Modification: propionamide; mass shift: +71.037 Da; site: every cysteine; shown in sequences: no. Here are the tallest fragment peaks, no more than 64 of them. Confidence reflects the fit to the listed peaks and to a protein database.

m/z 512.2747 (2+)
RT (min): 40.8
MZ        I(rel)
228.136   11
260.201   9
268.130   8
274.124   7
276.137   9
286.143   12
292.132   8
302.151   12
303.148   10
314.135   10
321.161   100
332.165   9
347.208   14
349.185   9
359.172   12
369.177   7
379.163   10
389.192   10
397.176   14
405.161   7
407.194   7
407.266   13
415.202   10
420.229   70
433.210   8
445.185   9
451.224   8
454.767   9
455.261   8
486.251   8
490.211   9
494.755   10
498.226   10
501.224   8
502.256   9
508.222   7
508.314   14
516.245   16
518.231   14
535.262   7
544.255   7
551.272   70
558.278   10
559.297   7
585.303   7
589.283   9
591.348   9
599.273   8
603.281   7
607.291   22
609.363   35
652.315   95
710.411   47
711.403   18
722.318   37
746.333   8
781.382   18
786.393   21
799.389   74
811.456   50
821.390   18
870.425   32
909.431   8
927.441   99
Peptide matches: {"DPTTTTFLK": "99%"}
Calculated monoisotopic mass: 1022.5284 Da
Precursor error: +6.3 ppm
Share of listed intensity explained: 19%
Bond coverage: 6 of 8
Source protein: Protein NDRG4 (NDRG4, Q9ULP0)
Observed mass: 1022.535 Da
Cleavage: one end was not made by the enzyme
Residues whose order the peaks leave open: D1-P2, L8-K9
Assignments:
mz,ion
260.20,y2
286.14,a3
314.14,b3
397.18,b4-H2O
407.27,y3
498.23,b5-H2O
508.31,y4
591.35,y5-H2O
599.27,b6-H2O
609.36,y5
710.41,y6
746.33,b7-H2O
811.46,y7

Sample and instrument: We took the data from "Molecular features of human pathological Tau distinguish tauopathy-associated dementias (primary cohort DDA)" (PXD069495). Derived from Homo sapiens. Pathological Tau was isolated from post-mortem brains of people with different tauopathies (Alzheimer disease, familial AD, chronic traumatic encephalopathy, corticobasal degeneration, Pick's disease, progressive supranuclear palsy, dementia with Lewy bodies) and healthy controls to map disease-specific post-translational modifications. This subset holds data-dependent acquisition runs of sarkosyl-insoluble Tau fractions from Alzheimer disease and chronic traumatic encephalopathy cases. Sample details: material: cerebral cortex; clinical group: Alzheimer disease; extract: sarkosyl-insoluble fraction. The proteins were cleaved with trypsin. Mass spectrometer used: timsTOF Pro.